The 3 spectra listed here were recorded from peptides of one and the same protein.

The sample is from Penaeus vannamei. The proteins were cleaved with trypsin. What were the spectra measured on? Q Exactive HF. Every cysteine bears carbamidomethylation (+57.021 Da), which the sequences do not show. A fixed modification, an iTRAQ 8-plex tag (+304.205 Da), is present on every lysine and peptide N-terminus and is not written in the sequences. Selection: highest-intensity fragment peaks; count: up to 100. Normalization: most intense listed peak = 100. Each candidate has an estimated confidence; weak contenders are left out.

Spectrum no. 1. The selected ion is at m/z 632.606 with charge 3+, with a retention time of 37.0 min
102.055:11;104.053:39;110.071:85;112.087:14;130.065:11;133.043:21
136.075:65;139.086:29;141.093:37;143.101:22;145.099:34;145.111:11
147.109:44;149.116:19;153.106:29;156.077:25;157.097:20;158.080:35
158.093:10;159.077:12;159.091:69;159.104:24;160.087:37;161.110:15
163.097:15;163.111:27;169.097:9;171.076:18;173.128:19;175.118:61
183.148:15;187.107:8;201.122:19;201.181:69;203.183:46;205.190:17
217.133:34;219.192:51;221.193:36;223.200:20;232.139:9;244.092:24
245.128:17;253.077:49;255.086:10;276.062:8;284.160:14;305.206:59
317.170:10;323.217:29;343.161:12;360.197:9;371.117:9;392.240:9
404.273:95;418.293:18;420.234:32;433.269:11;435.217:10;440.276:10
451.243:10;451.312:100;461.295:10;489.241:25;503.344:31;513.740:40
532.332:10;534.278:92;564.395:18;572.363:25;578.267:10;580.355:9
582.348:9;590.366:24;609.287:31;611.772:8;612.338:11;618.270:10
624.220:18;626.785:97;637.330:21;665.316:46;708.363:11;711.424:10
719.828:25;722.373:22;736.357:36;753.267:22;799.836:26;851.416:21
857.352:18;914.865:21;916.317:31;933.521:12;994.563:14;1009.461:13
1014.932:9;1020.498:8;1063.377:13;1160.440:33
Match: DNMAPFYEECCR (prob. 99%)
Ions assigned: 102.055 [imm(E)] | 104.053 [imm(M)] | 112.087 [imm(R-NH3)] | 133.043 [imm(C(cam))] | 136.075 [imm(Y)] | 158.093 [y1-NH3] | 175.118 [y1] | 392.240 [a1] | 420.234 [b1] | 534.278 [b2] | 624.220 [y4] | 637.330 [a3] | 665.316 [b3] | 708.363 [a4] | 736.357 [b4] | 753.267 [y5] | 916.317 [y6] | 1063.377 [y7] | 1160.440 [y8]

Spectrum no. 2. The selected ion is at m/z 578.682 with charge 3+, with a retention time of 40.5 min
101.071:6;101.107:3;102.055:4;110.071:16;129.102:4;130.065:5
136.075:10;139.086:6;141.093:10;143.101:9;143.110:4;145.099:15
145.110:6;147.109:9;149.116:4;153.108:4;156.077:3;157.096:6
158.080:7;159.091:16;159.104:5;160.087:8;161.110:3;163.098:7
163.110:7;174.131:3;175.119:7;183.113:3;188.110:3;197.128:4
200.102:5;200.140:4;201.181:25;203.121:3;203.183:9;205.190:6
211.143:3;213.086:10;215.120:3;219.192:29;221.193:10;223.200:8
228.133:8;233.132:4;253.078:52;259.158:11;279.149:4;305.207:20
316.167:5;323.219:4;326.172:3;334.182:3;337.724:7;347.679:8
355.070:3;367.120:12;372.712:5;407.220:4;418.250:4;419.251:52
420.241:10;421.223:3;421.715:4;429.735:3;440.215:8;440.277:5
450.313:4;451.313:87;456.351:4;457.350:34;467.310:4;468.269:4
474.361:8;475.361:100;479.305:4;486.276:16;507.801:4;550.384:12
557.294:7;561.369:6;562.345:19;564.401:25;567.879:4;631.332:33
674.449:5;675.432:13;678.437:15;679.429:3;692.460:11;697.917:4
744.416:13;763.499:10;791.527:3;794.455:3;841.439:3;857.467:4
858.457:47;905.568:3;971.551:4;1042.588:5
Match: NPDLNLAQLK (prob. 99%)
Ions assigned: 101.071 [imm(Q)] | 326.172 [int PDL] | 419.251 [b1] | 440.215 [int PDLN] | 451.313 [y1] | 564.401 [y2] | 631.332 [b3] | 674.449 [y3-H2O] | 675.432 [y3-NH3] | 692.460 [y3] | 744.416 [b4] | 763.499 [y4] | 841.439 [b5-NH3] | 858.457 [b5] | 971.551 [b6] | 1042.588 [b7]

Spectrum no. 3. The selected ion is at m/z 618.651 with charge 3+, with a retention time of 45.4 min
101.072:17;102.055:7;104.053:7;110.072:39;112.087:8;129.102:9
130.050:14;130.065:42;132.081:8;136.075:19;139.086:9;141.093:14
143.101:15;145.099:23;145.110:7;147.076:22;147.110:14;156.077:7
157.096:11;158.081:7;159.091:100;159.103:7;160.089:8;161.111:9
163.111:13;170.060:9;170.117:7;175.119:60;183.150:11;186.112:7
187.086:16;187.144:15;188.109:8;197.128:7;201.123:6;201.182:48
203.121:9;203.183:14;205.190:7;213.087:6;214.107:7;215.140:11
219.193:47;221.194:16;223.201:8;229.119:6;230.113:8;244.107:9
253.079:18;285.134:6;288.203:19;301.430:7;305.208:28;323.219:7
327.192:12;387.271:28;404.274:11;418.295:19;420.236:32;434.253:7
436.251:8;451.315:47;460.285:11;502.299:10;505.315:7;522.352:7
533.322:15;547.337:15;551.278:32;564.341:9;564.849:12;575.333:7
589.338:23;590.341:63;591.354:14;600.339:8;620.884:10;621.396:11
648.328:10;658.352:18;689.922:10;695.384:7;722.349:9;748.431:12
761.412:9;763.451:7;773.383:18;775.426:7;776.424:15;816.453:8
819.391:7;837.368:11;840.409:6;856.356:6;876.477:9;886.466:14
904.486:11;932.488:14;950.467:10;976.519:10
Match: DLGWQLDTGM(+15.99)LER (prob. 99%)
Ions assigned: 101.072 [imm(Q)] | 102.055 [imm(E)] | 104.053 [imm(M)] | 112.087 [imm(R-NH3)] | 159.091 [imm(W)] | 175.119 [y1] | 420.236 [b1] | 533.322 [b2] | 590.341 [b3] | 658.352 [y6-CH4SO] | 722.349 [y6] | 748.431 [a4] | 773.383 [y7-CH4SO] | 776.424 [b4] | 837.368 [y7] | 886.466 [b5-H2O] | 904.486 [b5] | 950.467 [y8]

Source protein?
26S proteasome non-ATPase regulatory subunit 6 (C7M84_014362, A0A423STL8).

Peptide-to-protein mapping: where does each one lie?
NPDLNLAQLK (14-23), DNMAPFYEECCR (48-59), DLGWQLDTGMLER (60-72).

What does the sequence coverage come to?
35/389 residues (9%).